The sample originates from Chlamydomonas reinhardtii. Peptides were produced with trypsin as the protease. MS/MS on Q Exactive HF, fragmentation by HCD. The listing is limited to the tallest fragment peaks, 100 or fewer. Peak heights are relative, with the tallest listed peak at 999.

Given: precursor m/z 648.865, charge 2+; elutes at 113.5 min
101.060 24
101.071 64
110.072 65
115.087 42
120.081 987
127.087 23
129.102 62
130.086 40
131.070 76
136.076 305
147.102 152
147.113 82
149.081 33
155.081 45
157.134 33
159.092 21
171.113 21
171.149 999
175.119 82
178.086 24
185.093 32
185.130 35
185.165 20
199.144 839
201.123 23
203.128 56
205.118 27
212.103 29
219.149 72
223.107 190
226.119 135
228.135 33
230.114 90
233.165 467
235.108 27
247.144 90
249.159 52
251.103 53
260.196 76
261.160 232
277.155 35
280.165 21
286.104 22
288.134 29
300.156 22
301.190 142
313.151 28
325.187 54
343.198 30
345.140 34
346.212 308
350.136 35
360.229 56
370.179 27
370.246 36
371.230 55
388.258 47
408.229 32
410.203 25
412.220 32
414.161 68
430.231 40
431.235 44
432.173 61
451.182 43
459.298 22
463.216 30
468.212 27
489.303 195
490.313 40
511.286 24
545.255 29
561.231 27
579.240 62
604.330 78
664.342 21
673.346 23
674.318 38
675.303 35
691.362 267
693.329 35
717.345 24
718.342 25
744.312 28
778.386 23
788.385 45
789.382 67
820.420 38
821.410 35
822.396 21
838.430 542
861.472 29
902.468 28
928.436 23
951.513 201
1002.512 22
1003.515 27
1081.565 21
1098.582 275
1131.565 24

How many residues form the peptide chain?
The peptide is 11 residues long.

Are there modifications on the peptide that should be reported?
None.

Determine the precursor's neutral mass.
From (m/z − 1.00728) × 2 we get 1295.715 Da.

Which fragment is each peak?
y1 +K 147.113; y2 +I 260.196; y3 +Q 388.258; y4 +T 489.303; y5 +D 604.330; y6 +S 691.362; y7 +F 838.430; y8 +L 951.513; y9 +F 1098.582; b2 +VV 199.144; b3 +F 346.212; b4 +L 459.298; y1-H2O 129.102; y1-NH3 130.086; y3-H2O 370.246; y3-NH3 371.230; y6-H2O 673.346; y7-H2O 820.420; y7-NH3 821.410; y9-NH3 1081.565; a2 171.149; TQ-H2O internal 212.103; VF-CO internal 219.149; TQ internal 230.114; FL-CO internal 233.165; FS internal 235.108; VF internal 247.144; FL internal 261.160; TQI-H2O internal 325.187; TQI internal 343.198; DTQ internal 345.140; FSD internal 350.136; VFL internal 360.229; FLF internal 408.229; SDTQ internal 432.173; FSDT internal 451.182; LFSD internal 463.216; Imm-Q 101.071; Imm-F 120.081

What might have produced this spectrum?
VVFLFSDTQIK 99%

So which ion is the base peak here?
m/z 171.149: a2, the first 2 residues (VV), charge 1+, minus CO.